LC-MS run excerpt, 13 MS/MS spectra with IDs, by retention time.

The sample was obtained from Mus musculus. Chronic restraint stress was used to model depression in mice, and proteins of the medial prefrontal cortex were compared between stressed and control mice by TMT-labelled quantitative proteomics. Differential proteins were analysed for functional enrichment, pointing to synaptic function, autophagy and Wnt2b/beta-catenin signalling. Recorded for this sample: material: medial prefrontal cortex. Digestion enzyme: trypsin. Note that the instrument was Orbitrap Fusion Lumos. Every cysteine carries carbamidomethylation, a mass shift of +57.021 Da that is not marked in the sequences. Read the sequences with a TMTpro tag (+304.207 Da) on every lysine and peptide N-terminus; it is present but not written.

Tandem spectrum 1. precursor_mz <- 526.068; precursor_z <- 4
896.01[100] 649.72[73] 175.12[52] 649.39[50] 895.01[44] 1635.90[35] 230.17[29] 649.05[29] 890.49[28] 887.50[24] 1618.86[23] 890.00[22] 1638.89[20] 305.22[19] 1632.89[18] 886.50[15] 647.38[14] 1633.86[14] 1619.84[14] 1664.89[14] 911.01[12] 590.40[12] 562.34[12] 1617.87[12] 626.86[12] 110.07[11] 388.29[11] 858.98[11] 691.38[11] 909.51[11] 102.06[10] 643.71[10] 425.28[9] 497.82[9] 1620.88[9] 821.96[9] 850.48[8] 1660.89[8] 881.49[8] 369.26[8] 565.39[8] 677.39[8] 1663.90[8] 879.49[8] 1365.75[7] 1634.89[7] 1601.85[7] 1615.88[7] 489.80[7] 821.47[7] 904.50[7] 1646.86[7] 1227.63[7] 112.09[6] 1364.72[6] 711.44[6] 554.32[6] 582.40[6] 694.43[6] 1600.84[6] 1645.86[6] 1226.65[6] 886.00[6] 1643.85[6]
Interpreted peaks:
175.12	y1 +R
425.28	y4 2+ +EIK
489.80	y5 2+ +E
554.32	y6 2+ +E
1364.72	y8 +QE
369.26	b1 2+ +K
497.82	b3 2+ +QE
562.34	b4 2+ +E
626.86	b5 2+ +E
691.38	b6 2+ +E
590.40	y2-NH3
102.06	imm(E)
112.09	imm(R-NH3)
305.22	whole tag
Sequence: KQEEEEIKR, probability 90%
Formula: C73[13C]21H160N18[15N]6O28
Theoretical neutral mass: 2100.2361 Da
Intensity explained: 18%
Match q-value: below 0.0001

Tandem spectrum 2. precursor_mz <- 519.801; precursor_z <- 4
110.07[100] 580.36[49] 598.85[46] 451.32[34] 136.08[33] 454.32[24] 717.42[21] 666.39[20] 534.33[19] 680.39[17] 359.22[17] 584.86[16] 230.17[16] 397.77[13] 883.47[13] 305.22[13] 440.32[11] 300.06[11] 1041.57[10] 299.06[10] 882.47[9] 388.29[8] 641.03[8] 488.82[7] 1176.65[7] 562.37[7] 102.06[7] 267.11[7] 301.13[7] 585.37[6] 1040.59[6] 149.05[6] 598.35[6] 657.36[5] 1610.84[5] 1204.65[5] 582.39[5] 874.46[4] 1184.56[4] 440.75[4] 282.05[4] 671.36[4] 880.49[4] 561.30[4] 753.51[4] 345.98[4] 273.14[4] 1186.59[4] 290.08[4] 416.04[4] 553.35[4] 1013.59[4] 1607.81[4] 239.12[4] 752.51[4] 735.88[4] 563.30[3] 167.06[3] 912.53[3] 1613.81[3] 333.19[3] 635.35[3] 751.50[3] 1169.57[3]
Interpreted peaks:
451.32	y1 +K
580.36	y2 +E
717.42	y3 +H
359.22	y3 2+
880.49	y4 +Y
440.75	y4 2+
1169.57	y6 +CE
397.77	b2 2+ +KG
454.32	b3 2+ +I
534.33	b4 2+ +C
598.85	b5 2+ +E
680.39	b6 2+ +Y
239.12	internal HE-CO
267.11	internal HE
273.14	internal YH-CO
290.08	internal CE
301.13	internal YH
102.06	imm(E)
110.07	imm(H)
136.08	imm(Y)
305.22	whole tag
Sequence: KGICEYHEK, probability 99%
Formula: C74[13C]21H153N17[15N]6O25S
Theoretical neutral mass: 2075.1655 Da
Intensity explained: 61%
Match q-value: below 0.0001

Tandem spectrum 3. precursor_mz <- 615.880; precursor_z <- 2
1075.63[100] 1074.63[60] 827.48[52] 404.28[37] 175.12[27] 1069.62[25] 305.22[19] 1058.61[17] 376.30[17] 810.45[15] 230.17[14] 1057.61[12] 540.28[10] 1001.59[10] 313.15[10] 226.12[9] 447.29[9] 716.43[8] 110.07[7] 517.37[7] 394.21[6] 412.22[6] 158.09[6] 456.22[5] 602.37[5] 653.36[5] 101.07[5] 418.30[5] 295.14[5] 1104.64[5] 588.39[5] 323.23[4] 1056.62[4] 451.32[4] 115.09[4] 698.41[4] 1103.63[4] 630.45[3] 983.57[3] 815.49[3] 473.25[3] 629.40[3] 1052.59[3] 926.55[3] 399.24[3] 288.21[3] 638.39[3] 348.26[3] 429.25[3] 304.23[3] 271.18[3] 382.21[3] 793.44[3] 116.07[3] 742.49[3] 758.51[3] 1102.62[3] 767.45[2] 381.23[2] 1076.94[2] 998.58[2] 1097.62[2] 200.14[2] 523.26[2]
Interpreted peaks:
175.12	y1 +R
288.21	y2 +I
602.37	y5 +SVQ
827.48	y7 +PQ
404.28	b1 +V
629.40	b3 +PQ
716.43	b4 +S
815.49	b5 +V
158.09	y1-NH3
271.18	y2-NH3
399.24	y3-NH3
810.45	y7-NH3
698.41	b4-H2O
295.14	internal PQS-H2O
313.15	internal PQS
412.22	internal PQSV
540.28	internal PQSVQ
653.36	internal PQSVQI
101.07	imm(Q)
305.22	whole tag
Sequence: VPQSVQIR, probability 99%
Formula: C48[13C]7H96N14[15N]2O15
Theoretical neutral mass: 1229.7417 Da
Intensity explained: 37%
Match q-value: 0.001

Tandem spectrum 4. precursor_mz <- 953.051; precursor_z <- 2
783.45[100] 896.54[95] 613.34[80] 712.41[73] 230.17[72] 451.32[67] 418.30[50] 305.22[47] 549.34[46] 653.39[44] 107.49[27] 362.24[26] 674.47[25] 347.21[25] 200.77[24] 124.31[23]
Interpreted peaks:
451.32	y1 +K
653.39	y3 +SD
362.24	b1 +G
613.34	b3 +HN
712.41	b4 +V
783.45	b5 +A
896.54	b6 +L
305.22	whole tag
Sequence: GHNVALWAVSDK, probability 99%
Formula: C74[13C]14H139N19[15N]4O23
Theoretical neutral mass: 1904.0765 Da
Intensity explained: 65%
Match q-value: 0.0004

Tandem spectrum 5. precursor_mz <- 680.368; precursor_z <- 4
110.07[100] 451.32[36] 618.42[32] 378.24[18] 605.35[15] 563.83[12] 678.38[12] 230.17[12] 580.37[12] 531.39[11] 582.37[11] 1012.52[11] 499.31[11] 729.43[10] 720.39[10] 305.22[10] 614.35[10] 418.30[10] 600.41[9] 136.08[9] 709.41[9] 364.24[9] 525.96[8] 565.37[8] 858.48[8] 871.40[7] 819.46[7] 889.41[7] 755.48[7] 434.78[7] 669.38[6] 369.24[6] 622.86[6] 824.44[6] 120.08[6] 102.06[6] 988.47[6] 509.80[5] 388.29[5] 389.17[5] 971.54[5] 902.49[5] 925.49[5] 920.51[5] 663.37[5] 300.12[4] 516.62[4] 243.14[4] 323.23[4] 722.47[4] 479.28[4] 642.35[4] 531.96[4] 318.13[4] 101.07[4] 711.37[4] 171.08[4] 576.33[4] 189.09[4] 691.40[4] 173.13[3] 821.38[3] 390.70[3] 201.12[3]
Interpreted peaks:
451.32	y1 +K
580.37	y2 +E
709.41	y3 +E
824.44	y4 +D
925.49	y5 +T
1012.52	y6 +S
418.30	b1 +L
531.39	b2 +L
618.42	b3 +S
755.48	b4 +H
378.24	b4 2+
434.78	b5 2+ +L
499.31	b6 2+ +E
563.83	b7 2+ +E
614.35	b8 2+ +T
678.38	b9 2+ +Q
531.96	b11 3+ +HT
691.40	y3-H2O
600.41	b3-H2O
369.24	b4-H2O 2+
605.35	b8-H2O 2+
669.38	b9-H2O 2+
171.08	internal ST-H2O
173.13	internal LS-CO
189.09	internal ST
201.12	internal LS
243.14	internal LE
101.07	imm(Q)
102.06	imm(E)
110.07	imm(H)
305.22	whole tag
Sequence: LLSHLEETQHTISTDEEK, probability 99%
Formula: C105[13C]14H194N26[15N]4O41
Theoretical neutral mass: 2717.4369 Da
Intensity explained: 66%
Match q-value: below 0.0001

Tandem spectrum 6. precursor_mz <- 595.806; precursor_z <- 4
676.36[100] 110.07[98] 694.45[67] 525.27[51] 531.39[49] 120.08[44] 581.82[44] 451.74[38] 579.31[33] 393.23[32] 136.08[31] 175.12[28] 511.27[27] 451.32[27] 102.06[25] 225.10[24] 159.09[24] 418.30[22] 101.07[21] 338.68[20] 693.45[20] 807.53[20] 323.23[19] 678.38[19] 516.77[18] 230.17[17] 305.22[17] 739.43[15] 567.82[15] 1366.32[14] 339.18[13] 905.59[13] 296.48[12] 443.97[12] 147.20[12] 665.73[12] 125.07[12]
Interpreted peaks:
175.12	y1 +R
393.23	y3 +AF
579.31	y4 +W
676.36	y5 +P
338.68	y5 2+
451.74	b6 2+
525.27	b7 2+ +F
581.82	b8 2+ +L
225.10	internal HS
101.07	imm(Q)
102.06	imm(E)
110.07	imm(H)
120.08	imm(F)
159.09	imm(W)
305.22	whole tag
Sequence: SHSSAQFLIGDQEPWAFR, probability 90%
Formula: C102[13C]7H159N27[15N]2O31
Theoretical neutral mass: 2379.1932 Da
Intensity explained: 56%
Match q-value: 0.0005

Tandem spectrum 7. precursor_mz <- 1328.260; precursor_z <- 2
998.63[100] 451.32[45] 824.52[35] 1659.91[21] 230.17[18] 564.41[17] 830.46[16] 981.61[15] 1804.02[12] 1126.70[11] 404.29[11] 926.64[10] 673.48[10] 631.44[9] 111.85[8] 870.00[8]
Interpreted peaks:
451.32	y1 +K
564.41	y2 +I
824.52	y4 +PY
404.29	b1 +V
673.48	b3 +IR
998.63	b6 +PLD
1126.70	b7 +Q
1659.91	b12
830.46	b12 2+
981.61	b6-NH3
Sequence: VIRPLDQPSSFDATPYIK, probability 90%
Formula: C110[13C]14H197N25[15N]4O34
Theoretical neutral mass: 2654.4929 Da
Intensity explained: 81%
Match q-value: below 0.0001

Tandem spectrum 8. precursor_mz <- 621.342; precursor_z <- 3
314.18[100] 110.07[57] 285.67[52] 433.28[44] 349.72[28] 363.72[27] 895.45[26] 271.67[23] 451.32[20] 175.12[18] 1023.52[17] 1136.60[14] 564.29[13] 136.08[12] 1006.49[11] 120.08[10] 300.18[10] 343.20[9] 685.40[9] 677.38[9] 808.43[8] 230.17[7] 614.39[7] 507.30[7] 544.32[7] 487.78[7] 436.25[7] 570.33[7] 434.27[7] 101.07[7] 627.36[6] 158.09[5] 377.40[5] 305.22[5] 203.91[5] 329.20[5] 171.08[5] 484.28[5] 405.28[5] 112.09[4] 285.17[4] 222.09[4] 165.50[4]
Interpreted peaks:
175.12	y1 +R
564.29	y4 +QNF
677.38	y5 +L
808.43	y6 +M
895.45	y7 +S
1023.52	y8 +Q
1136.60	y9 +L
433.28	b1 +Q
570.33	b2 +H
285.67	b2 2+
627.36	b3 +G
314.18	b3 2+
363.72	b4 2+ +V
484.28	b6 2+ +LQ
158.09	y1-NH3
1006.49	y8-NH3
405.28	a1
101.07	imm(Q)
110.07	imm(H)
112.09	imm(R-NH3)
120.08	imm(F)
Sequence: QHGVLQSMLQNFR, probability 99%
Formula: C75[13C]7H133N23[15N]2O22S
Theoretical neutral mass: 1860.9953 Da
Intensity explained: 69%
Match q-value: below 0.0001

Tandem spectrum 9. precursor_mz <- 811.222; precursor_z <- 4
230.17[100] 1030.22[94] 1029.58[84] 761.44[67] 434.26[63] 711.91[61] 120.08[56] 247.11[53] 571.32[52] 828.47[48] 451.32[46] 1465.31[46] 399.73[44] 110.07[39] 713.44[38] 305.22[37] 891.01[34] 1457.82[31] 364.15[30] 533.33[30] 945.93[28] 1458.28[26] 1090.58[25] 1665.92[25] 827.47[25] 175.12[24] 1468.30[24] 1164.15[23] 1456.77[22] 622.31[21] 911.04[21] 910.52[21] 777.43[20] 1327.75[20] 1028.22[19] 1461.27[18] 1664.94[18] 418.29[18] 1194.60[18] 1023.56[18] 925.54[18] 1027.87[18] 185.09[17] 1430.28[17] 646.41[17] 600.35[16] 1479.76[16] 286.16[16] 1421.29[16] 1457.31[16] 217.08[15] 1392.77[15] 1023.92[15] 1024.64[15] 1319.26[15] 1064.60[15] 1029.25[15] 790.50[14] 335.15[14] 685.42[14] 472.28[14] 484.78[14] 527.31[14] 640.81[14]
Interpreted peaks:
451.32	y1 +K
828.47	y4 +FTE
925.54	y5 +P
910.52	y13 2+
434.26	b1 +E
533.33	b2 +V
646.41	b3 +L
761.44	b4 +D
711.91	b7 2+ +KND
777.43	b8 2+ +M
891.01	b10 2+ +VQ
1064.60	y6-NH3
1023.56	b13-H2O 2+
120.08	imm(F)
305.22	whole tag
Sequence: EVLDKNDMVQLLGPRPFTEK, probability 99%
Formula: C127[13C]21H244N30[15N]6O41S
Theoretical neutral mass: 3240.8362 Da
Intensity explained: 30%
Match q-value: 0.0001

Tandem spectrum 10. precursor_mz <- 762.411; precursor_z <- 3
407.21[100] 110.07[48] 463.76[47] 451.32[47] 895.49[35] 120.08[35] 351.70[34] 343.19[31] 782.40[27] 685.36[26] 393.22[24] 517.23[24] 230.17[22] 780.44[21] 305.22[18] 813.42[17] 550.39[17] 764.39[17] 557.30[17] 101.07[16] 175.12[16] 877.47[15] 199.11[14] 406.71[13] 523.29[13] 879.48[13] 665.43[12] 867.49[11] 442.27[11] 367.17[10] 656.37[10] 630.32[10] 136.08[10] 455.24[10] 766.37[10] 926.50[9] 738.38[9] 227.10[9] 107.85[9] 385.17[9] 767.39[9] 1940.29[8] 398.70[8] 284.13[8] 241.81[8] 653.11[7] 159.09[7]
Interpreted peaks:
451.32	y1 +K
550.39	y2 +V
780.44	y4 +DD
442.27	b1 +H
557.30	b2 +D
685.36	b3 +Q
343.19	b3 2+
813.42	b4 +Q
407.21	b4 2+
926.50	b5 +L
463.76	b5 2+
630.32	b8 2+ +FAD
398.70	b4-NH3 2+
455.24	b5-NH3 2+
101.07	imm(Q)
110.07	imm(H)
120.08	imm(F)
305.22	whole tag
Sequence: HDQQLFADFVDDVK, probability 99%
Formula: C91[13C]14H159N21[15N]4O31
Theoretical neutral mass: 2284.1985 Da
Intensity explained: 54%
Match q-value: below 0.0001

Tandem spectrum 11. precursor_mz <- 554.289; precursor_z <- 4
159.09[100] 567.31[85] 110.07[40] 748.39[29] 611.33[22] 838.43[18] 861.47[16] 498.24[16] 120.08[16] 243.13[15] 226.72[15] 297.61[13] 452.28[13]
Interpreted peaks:
498.24	y4
611.33	y5 +L
748.39	y6 +H
861.47	y7 +I
452.28	b1 +F
567.31	b2 +D
838.43	b5 +VGD
243.13	internal LE
110.07	imm(H)
120.08	imm(F)
159.09	imm(W)
Sequence: FDVGDWLESIHLGEHR, probability 90%
Formula: C94[13C]7H149N25[15N]2O29
Theoretical neutral mass: 2213.1190 Da
Intensity explained: 93%
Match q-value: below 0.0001

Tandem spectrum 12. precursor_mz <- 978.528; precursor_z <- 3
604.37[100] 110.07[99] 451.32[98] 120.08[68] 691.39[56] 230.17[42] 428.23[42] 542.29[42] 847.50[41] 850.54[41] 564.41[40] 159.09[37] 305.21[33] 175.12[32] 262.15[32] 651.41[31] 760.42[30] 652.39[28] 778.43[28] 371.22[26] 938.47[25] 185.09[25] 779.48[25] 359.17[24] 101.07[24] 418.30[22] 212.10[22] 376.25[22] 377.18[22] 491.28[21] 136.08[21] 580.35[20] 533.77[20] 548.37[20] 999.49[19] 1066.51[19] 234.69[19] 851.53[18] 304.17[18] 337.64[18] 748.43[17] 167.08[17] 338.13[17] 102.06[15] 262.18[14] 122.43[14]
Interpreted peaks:
451.32	y1 +K
564.41	y2 +L
779.48	y4 +QS
850.54	y5 +A
491.28	b2 +DA
604.37	b3 +L
691.39	b4 +S
778.43	b5 +S
938.47	b6 +C
1066.51	b7 +Q
760.42	b5-H2O
101.07	imm(Q)
102.06	imm(E)
120.08	imm(F)
305.21	whole tag
Sequence: DALSSCQEQLSAFQTLAQSLK, probability 99%
Formula: C114[13C]14H211N29[15N]4O42S
Theoretical neutral mass: 2932.5461 Da
Intensity explained: 42%
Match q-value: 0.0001

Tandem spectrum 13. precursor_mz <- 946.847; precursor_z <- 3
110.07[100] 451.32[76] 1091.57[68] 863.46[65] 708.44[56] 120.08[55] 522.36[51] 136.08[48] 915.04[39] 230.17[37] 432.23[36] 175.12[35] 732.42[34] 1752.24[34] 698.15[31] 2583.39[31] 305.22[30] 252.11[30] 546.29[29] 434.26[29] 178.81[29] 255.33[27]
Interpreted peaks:
451.32	y1 +K
522.36	y2 +A
708.44	y3 +W
434.26	b1 +E
732.42	b4 +LQG
863.46	b5 +M
1091.57	b7 +VE
252.11	internal HN
110.07	imm(H)
136.08	imm(Y)
Sequence: ELQGMVEVVAENYHNIWAK, probability 90%
Formula: C116[13C]14H202N28[15N]4O36S
Theoretical neutral mass: 2837.5031 Da
Intensity explained: 58%
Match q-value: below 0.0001